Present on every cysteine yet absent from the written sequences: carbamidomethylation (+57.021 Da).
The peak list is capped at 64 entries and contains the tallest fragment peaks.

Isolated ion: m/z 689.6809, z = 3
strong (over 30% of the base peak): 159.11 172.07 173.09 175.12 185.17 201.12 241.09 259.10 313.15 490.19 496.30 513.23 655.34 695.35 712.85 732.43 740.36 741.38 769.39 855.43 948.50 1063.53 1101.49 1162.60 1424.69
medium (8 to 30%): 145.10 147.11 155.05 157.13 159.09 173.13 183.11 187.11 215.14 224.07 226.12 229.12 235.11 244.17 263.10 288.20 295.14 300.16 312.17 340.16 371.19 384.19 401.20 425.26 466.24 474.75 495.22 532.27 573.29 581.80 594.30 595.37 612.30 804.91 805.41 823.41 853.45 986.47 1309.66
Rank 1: GNSVTAIDFVDSEHVAHIR (0.99)
Mods: none
Formula: C89H139N27O30
Calculated mass: 2066.0181 Da
Error: +1.3 ppm
Share of listed intensity explained: 70%
Bonds covered: 16 of 18
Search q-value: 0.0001
Source protein: Transmembrane protein 53 (CELE_T10B11.6, Q9TZH8)
Protein positions: 285-303
Organism: Caenorhabditis elegans
Observed mass: 2066.021 Da
Residues the ladder does not order: G1-N2, S12-E13
Ions assigned:
145.10,int. TA-CO
155.05,b2-NH3
159.11,int. SV-CO
172.07,b2
173.09,int. TA
173.13,int. VT-CO
175.12,y1
183.11,int. VT-H2O
187.11,int. SV
201.12,int. VT
229.12,int. ID
235.11,int. DF-CO
241.09,b3-H2O
259.10,b3
263.10,int. DF
288.20,y2
300.16,int. AID
340.16,b4-H2O
401.20,int. TAID
425.26,y3
466.24,y8-NH3²⁺
474.75,y8²⁺
496.30,y4
513.23,b6-NH3
532.27,y9²⁺
573.29,y10-NH3²⁺
581.80,y10²⁺
595.37,y5
655.34,y11²⁺
712.85,y12²⁺
732.43,y6
740.36,b8-H2O
769.39,y13²⁺
804.91,y14²⁺
855.43,y15²⁺
948.50,y8
1063.53,y9
1162.60,y10
1309.66,y11
1424.69,y12

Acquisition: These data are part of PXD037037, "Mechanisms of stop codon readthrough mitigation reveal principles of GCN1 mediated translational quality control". Species in the dataset: Caenorhabditis elegans and Homo sapiens. The proteins were cleaved with trypsin. The spectra come from Q Exactive HF, and fragmentation was by HCD.